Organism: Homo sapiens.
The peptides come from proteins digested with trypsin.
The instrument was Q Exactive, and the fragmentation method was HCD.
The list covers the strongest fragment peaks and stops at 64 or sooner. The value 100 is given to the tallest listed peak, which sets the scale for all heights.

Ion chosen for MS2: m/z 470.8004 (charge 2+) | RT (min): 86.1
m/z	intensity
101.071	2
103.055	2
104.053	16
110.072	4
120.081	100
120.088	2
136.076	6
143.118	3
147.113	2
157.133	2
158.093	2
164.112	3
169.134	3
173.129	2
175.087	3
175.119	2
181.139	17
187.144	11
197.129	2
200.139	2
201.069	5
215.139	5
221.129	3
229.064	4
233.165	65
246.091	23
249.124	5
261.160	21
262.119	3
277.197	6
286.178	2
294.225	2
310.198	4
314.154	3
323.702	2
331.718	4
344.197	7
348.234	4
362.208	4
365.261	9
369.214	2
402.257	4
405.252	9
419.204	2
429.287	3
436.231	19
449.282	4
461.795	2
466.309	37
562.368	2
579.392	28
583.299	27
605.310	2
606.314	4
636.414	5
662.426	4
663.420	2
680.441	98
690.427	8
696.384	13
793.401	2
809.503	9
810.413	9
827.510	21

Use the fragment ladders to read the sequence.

The precursor at m/z 470.8004 with charge 2+ has a neutral mass of 939.586 Da.

Reading from the C-terminal end, the y series starts at water plus a proton (19.018):
y1 181.139: +162.121 = R(+6.02)
y2 294.225: +113.086 = L/I
y3 365.261: +71.036 = A
y4 466.309: +101.048 = T
y5 579.392: +113.083 = L/I
y6 680.441: +101.049 = T
y7 827.510: +147.069 = F
MH+ exceeds the last y ion by 113.08, corresponding to L/I

b ions in order from the N-terminus, measured from a proton (1.007):
b2 261.160: +260.153 = a mass that would fit F + L/I
b3 362.208: +101.048 = T

The matching sequence is LFTLTALR[Label:13C(6)], which has a calculated mass of 939.585 Da. The ladders do not distinguish L from I.

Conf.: 99%
Fragment annotation:
181.139 y1
294.225 y2
365.261 y3
466.309 y4
579.392 y5
680.441 y6
827.510 y7
261.160 b2
362.208 b3
164.112 y1-NH3
277.197 y2-NH3
348.234 y3-NH3
449.282 y4-NH3
562.368 y5-NH3
662.426 y6-H2O
663.420 y6-NH3
331.718 y6-H2O^2
809.503 y7-H2O
405.252 y7-H2O^2
344.197 b3-H2O
233.165 a2
461.795 p-H2O^2
187.144 int TL-CO
197.129 int TL-H2O
215.139 int TL
221.129 int FT-CO
249.124 int FT
286.178 int LTA
120.081 imm. F